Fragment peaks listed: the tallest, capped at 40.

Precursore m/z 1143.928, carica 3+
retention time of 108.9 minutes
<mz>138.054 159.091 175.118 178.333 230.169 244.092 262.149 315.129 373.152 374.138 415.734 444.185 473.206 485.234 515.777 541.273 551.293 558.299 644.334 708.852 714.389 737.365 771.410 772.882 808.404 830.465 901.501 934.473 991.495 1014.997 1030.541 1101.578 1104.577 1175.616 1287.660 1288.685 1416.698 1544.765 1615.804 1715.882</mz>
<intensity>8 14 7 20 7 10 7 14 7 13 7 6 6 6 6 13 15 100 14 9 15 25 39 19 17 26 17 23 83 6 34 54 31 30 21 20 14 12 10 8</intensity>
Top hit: (ac)-MEAVK(tmt)AEAWEGAAVAQDLLALGYGGVPGAASR (firm, 99%)
Modifications: acetylation on the N-terminus and a TMT 6/10/11-plex tag on K5; Bonds covered: 21 of 31; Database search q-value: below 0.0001; From protein: Protein FAM98C (FAM98C, Q17RN3); Location: 1-32; Organism: Homo sapiens; Measured neutral mass: 3428.762 Da; Order taken from the database: M1-A3, V14-D17, G25-V26, P27-A30
Explained peaks:
175.118,y1
262.149,y2
558.299,y6
714.389,y8
771.410,y9
934.473,y10
991.495,y11
1104.577,y12
1175.616,y13
374.138,b3
473.206,b4
830.465,b5
415.734,b5(2+)
901.501,b6
1030.541,b7
515.777,b7(2+)
1101.578,b8
551.293,b8(2+)
1287.660,b9
644.334,b9(2+)
1416.698,b10
708.852,b10(2+)
737.365,b11(2+)
1544.765,b12
772.882,b12(2+)
1615.804,b13
808.404,b13(2+)
1014.997,b17(2+)
541.273,y6-17
244.092,internal-QD
315.129,internal-AQD
373.152,internal-WEG
444.185,internal-AWEG
159.091,Imm-W
230.169,cleaved tag

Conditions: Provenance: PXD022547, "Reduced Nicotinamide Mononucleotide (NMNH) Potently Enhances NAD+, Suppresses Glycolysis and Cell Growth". The sample is from Homo sapiens. Sample conditions: material: cultured cells. Digestion protease: trypsin. Data were collected with HCD fragmentation on Orbitrap Fusion Lumos.